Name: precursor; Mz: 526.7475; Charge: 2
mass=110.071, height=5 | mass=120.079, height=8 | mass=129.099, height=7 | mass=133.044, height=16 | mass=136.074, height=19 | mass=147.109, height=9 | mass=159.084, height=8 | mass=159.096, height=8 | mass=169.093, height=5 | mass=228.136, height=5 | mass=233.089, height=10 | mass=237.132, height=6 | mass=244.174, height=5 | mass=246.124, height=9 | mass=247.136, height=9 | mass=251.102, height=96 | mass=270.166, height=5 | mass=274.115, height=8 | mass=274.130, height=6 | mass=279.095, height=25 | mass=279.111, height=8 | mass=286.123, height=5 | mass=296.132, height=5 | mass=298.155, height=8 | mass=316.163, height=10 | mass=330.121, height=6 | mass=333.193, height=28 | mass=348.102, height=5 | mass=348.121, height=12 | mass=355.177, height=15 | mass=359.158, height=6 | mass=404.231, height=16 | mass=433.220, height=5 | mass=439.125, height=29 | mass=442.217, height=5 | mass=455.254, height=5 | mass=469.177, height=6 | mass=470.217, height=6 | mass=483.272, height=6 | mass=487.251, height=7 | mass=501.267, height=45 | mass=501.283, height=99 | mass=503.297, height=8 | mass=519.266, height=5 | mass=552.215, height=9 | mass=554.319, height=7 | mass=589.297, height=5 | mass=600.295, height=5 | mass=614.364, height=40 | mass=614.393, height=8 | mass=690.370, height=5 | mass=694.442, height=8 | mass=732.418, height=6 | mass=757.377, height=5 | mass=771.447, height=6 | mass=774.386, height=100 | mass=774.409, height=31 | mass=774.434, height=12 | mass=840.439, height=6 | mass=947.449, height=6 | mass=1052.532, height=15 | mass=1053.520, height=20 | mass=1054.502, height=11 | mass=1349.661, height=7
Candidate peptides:
  DYC(+57.02)LPAWK: 85%
  DYC(+57.02)IPAWK: 15%
Modifications: carbamidomethylation on C3 | Molecular formula: C49H69N11O13S | Mass error: +0.7 ppm | Bond coverage: 5 of 7 | Neutral mass: 1051.480 Da | Residues whose order the peaks leave open: D1-Y2, W7-K8
Fragment ions for the leading candidate: 333.193 -> y2, 404.231 -> y3, 501.283 -> y4, 614.364 -> y5, 774.386 -> y6, 279.095 -> b2, 439.125 -> b3, 552.215 -> b4, 316.163 -> y2-NH3, 483.272 -> y4-H2O, 757.377 -> y6-NH3, 251.102 -> a2, 355.177 -> int(PAW), 133.044 -> immonium C(cam), 136.074 -> immonium Y

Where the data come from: Sample: Schistosoma haematobium. Conditions of this sample: strain: Egyptian strain. Digestion was done with trypsin. These spectra were measured on TripleTOF 5600.